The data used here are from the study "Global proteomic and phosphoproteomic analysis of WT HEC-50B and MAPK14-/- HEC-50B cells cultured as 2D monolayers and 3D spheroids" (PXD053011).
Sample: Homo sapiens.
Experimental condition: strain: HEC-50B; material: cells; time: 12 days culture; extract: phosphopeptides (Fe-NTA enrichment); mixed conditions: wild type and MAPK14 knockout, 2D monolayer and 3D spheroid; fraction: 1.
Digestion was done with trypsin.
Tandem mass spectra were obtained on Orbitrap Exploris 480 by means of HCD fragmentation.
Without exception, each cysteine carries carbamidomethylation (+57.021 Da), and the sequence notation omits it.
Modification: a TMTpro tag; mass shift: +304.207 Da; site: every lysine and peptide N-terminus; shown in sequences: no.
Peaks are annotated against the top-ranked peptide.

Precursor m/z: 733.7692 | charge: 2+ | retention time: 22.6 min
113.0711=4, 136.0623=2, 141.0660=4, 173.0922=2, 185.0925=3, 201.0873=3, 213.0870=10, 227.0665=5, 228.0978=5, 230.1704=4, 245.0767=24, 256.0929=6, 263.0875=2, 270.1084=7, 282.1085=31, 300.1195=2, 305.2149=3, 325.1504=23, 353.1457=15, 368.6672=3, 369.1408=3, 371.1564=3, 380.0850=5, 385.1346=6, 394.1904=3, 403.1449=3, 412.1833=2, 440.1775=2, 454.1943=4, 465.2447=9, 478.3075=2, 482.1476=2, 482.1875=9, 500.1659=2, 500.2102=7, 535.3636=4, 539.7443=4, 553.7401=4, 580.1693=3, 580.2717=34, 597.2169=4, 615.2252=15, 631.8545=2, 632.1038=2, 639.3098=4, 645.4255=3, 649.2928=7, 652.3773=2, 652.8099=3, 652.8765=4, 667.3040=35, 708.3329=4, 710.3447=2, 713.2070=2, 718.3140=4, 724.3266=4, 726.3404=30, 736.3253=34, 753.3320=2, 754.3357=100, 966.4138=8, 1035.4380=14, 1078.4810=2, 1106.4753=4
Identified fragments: y2 at 263.0875 | y6 at 713.2070 | b1 at 465.2447 | b2 at 580.2717 | b3 at 667.3040 | b4 at 754.3357 | b6 at 966.4138 | y2-H2O at 245.0767 | y4-H3PO4 at 403.1449 | y6-H3PO4 at 615.2252 | b3-H2O at 649.2928 | b4-H2O at 736.3253 | b7-H3PO4 at 1035.4380 | b8-H3PO4 at 1106.4753 | a3 at 639.3098 | a4 at 726.3404 | internal AE-CO at 173.0922 | internal SP at 185.0925 | internal AE at 201.0873 | internal PD at 213.0870 | internal SPD-H2O at 282.1085 | internal SPD at 300.1195 | internal PDS(+79.97) at 380.0850 | cleaved tag at 305.2149
Putative IDs:
1. CDSSPDS(+79.97)AED [high]
Calculated monoisotopic mass: 1465.5241 Da | Mass error: -0.2 ppm | Share of listed intensity explained: 69% | Specificity: one end was not made by the enzyme